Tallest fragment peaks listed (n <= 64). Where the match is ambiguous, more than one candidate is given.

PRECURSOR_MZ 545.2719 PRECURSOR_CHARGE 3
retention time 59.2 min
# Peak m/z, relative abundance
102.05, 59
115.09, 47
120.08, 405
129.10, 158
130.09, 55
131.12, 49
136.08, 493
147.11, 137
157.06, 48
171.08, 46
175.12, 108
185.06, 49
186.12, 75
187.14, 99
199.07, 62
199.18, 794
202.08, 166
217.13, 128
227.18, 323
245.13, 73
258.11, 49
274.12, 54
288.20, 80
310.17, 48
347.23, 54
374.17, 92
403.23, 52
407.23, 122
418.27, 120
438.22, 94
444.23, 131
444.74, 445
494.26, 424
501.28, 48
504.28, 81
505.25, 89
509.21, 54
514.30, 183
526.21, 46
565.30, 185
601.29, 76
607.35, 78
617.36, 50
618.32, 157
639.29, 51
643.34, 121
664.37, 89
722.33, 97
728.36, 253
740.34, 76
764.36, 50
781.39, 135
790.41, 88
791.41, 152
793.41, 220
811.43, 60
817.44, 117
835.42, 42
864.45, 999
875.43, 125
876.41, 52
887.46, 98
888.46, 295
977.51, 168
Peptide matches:
1) MEHQLTIYNTLDR (0.99)
Theoretical neutral mass: 1632.7930 Da; Backbone bonds with an ion: 8 of 12; Neutral mass: 1632.794 Da; Order not fixed by the main ion series: M1-Q4, L11-D12
Peak assignments: 102.05: Imm-E, 136.08: Imm-Y, 175.12: y1, 403.23: y3, 504.28: y4, 526.21: b4, 601.29: y5-NH3, 618.32: y5, 639.29: b5, 722.33: b6-H2O, 740.34: b6, 764.36: y6-NH3, 781.39: y6, 835.42: b7-H2O, 977.51: y8-H2O
Likely co-fragmented peptide: IIAGEIPSYK (2+, m/z 545.81): 147.11: y1, 227.18: b2, 310.17: y2, 494.26: y4, 607.35: y5, 793.41: y7, 864.45: y8

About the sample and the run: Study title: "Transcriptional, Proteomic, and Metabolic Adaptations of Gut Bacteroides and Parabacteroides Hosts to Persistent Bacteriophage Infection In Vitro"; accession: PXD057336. Enzyme used for proteolysis: trypsin. Data were collected with HCD fragmentation on Orbitrap Exploris 480.